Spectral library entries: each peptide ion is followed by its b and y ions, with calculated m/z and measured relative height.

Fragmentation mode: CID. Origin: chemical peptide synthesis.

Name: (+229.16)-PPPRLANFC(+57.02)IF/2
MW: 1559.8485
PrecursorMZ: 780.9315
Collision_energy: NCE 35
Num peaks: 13
395.760 1 b5++
431.279 1 b6++
439.201 2 y3
488.301 7 b7++
561.835 9 b8++
641.850 100 b9++
698.392 69 b10++
771.349 7 y6
790.514 3 b5
861.551 5 b6
975.594 6 b7
1122.662 7 b8
1282.693 6 b9

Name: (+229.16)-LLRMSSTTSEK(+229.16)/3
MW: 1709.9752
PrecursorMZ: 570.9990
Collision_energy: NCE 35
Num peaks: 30
188.642 6 y1++
306.723 23 b3++
343.254 17 b1
372.244 6 b4++
376.276 89 y1
415.760 11 b5++
441.243 6 y6++
456.338 17 b2
459.276 14 b6++
484.759 6 y7++
505.318 57 y2
509.799 11 b7++
550.279 66 y8++
560.323 17 b8++
592.350 100 y3
603.839 11 b9++
612.439 9 b3
628.329 6 y9++
668.361 60 b10++
684.871 37 y10++
693.398 63 y4
743.480 6 b4
794.446 26 y5
830.512 3 b5
881.478 11 y6
968.510 11 y7
1018.592 3 b7
1099.550 9 y8
1119.639 3 b8
1335.714 6 b10

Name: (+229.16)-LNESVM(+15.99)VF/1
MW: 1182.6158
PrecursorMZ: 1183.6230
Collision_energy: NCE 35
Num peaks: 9
343.254 1 b1
412.190 1 y3
457.297 5 b2
586.340 17 b3
673.372 22 b4
772.440 46 b5
841.376 2 y7
919.476 42 b6
1018.544 100 b7

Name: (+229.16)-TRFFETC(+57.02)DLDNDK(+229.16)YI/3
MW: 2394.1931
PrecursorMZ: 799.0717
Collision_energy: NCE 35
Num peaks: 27
331.218 3 b1
441.250 7 y5++
455.753 8 b5++
506.277 3 b6++
555.306 3 y7++
586.292 5 b7++
612.819 14 y8++
634.387 7 b3
643.805 100 b8++
652.423 32 y3
692.834 2 y9++
700.348 8 b9++
743.358 5 y10++
757.861 71 b10++
767.450 37 y4
781.456 29 b4
814.882 3 b11++
872.396 42 b12++
881.493 27 y5
910.498 3 b5
996.520 12 y6
1051.025 3 b13++
1109.604 17 y7
1132.557 2 b14++
1224.631 3 y8
1286.604 3 b8
1514.715 2 b10

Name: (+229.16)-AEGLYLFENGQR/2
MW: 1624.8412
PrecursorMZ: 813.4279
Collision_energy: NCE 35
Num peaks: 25
301.207 29 b1
303.178 2 y2
360.199 9 y3
430.250 75 b2
432.222 2 y7++
474.242 91 y4
487.271 43 b3
513.754 21 y8++
570.296 11 y9++
600.355 74 b4
603.284 19 y5
663.328 1 y11++
750.353 49 y6
763.419 100 b5
863.437 48 y7
876.503 100 b6
1023.571 59 b7
1026.500 65 y8
1139.584 16 y9
1152.614 97 b8
1196.606 95 y10
1266.657 20 b9
1323.678 10 b10
1325.648 45 y11
1451.737 26 b11

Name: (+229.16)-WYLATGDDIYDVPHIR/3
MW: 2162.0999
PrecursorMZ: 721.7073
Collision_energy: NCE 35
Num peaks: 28
261.661 5 y4++
288.203 6 y2
311.195 8 y5++
368.709 3 y6++
416.250 3 b1
425.262 4 y3
450.240 9 y7++
506.782 7 y8++
522.315 100 y4
564.296 7 y9++
579.313 7 b2
621.383 22 y5
692.397 20 b3
700.844 23 y12++
736.410 31 y6
763.434 45 b4
864.482 15 b5
899.473 54 y7
921.503 2 b6
938.459 8 b14++
995.001 5 b15++
1012.557 4 y8
1036.530 7 b7
1127.584 2 y9
1151.557 36 b8
1264.641 14 b9
1542.731 6 b11
1641.800 2 b12

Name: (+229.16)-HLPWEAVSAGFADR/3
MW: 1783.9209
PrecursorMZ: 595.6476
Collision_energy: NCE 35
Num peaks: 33
289.187 1 b3++
290.146 2 y2
361.183 6 y3
362.175 2 y7++
367.229 3 b1
382.226 7 b4++
411.709 2 y8++
446.748 20 b5++
447.227 20 y9++
480.313 16 b2
482.266 100 b6++
508.251 16 y4
511.749 3 y10++
531.800 46 b7++
565.273 65 y5
575.316 34 b8++
577.366 7 b3
610.835 16 b9++
636.310 29 y6
639.346 17 b10++
653.315 7 y12++
709.857 1 y13++
712.880 5 b11++
723.342 68 y7
748.398 9 b12++
763.445 4 b4
805.912 3 b13++
822.410 15 y8
892.488 4 b5
893.448 13 y9
963.525 5 b6
1022.490 2 y10
1062.593 1 b7

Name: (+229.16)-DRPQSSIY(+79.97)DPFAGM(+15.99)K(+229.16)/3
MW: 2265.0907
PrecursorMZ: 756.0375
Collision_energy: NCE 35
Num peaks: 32
345.197 6 b1
363.708 2 b4++
376.276 7 y1
407.224 2 b5++
448.249 4 y6++
450.740 3 b6++
501.298 4 b2
505.763 1 y7++
507.283 5 b7++
523.311 2 y2
580.333 12 y3
627.277 1 y8++
628.797 8 b8++
651.370 10 y4
683.819 1 y9++
686.311 88 b9++
726.410 6 b4
727.335 3 y10++
734.837 100 b10++
798.438 2 y5
808.371 12 b11++
834.881 2 y12++
843.890 14 b12++
872.401 4 b13++
883.407 3 y13++
895.491 38 y6
945.918 1 b14++
961.458 3 y14++
1010.518 3 y7
1253.547 1 y8
1256.587 1 b8
1371.614 4 b9

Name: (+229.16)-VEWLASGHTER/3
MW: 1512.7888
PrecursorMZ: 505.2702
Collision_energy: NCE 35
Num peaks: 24
175.119 9 y1
271.638 16 y4++
300.148 10 y5++
304.162 3 y2
329.239 3 b1
343.664 28 y6++
379.183 33 y7++
405.209 27 y3
435.725 8 y8++
458.281 25 b2
528.765 4 y9++
542.268 30 y4
555.301 10 b8++
593.286 3 y10++
599.290 38 y5
605.825 10 b9++
644.361 76 b3
670.346 19 b10++
686.322 66 y6
757.359 100 y7
828.482 17 b5
870.443 2 y8
915.514 4 b6
972.535 6 b7

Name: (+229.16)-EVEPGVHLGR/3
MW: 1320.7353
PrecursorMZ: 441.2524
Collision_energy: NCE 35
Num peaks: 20
175.119 2 y1
232.140 5 y2
241.645 18 y4++
291.180 4 y5++
319.690 3 y6++
345.224 16 y3
359.213 6 b1
368.217 100 y7++
432.738 1 y8++
458.281 6 b2
482.283 29 y4
489.266 12 b7++
545.808 1 b8++
574.319 1 b9++
581.352 3 y5
587.324 52 b3
638.373 6 y6
735.426 4 y7
741.398 12 b5
840.466 10 b6

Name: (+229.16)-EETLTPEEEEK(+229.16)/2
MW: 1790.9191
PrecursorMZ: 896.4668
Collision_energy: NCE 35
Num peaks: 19
359.213 9 b1
376.276 13 y1
488.255 20 b2
505.318 14 y2
545.777 5 y7++
589.303 24 b3
634.361 13 y3
702.387 35 b4
763.404 15 y4
803.435 60 b5
989.499 100 y6
1029.530 9 b7
1090.547 33 y7
1158.573 8 b8
1203.631 12 y8
1287.615 9 b9
1304.678 17 y9
1416.658 11 b10
1433.721 9 y10